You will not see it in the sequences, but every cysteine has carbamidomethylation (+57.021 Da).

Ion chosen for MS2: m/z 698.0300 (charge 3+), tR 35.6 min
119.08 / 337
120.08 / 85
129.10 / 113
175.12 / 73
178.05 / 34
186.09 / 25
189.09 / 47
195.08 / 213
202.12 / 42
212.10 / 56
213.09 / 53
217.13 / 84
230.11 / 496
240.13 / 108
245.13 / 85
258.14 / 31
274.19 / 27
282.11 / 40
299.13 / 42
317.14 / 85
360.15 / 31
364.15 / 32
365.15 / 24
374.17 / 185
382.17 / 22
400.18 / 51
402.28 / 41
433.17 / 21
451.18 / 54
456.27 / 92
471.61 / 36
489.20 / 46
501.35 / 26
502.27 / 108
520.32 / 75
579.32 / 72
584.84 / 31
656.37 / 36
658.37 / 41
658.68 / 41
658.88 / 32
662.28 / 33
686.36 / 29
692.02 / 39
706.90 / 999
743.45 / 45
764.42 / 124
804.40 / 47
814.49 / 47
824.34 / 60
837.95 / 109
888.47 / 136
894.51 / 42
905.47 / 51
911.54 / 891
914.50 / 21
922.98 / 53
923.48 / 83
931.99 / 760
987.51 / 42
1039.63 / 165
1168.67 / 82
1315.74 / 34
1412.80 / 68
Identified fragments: y12++ = 706.90, y8 = 911.54, y16++ = 931.99, b2 = 230.11, internal PFE = 374.17, y9 = 1039.63, y15++ = 888.47, y13++ = 764.42, y14++ = 837.95, internal PFEK = 502.27, internal EK-H2O = 240.13, y8++ = 456.27, internal PF = 245.13, b3 = 317.14, imm. F = 120.08, internal PF-CO = 217.13, y16-NH3++ = 923.48, y10 = 1168.67, y9++ = 520.32, y12 = 1412.80, b2-H2O = 212.10, internal STFD = 451.18, b2-NH3 = 213.09, y16-H2O++ = 922.98, b4-H2O = 400.18, y7 = 814.49, internal ST = 189.09, internal DPFE = 489.20, y6 = 743.45, a2 = 202.12, y8-NH3 = 894.51, b3-H2O = 299.13, y17-NH3++ = 987.51, y3 = 402.28, parent-H2O+++ = 692.02, y11 = 1315.74, b6-H2O = 662.28, internal TFD = 364.15, y10++ = 584.84, internal EK = 258.14, internal FDP = 360.15, y2 = 274.19, y4 = 501.35, internal AN = 186.09
Putative peptide: TQSTFDPFEKPANQVKRV
Estimated confidence: high
Other possibilities: none close
PTMs: none; Elemental formula: C93H146N26O29; Intensity explained: 81%; Cleavages seen: 14 of 17; Taxon: Homo sapiens; Residues the ladder does not order: T1-Q2, N13-Q14, R17-V18

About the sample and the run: Organism of origin: Homo sapiens. These are HCD spectra.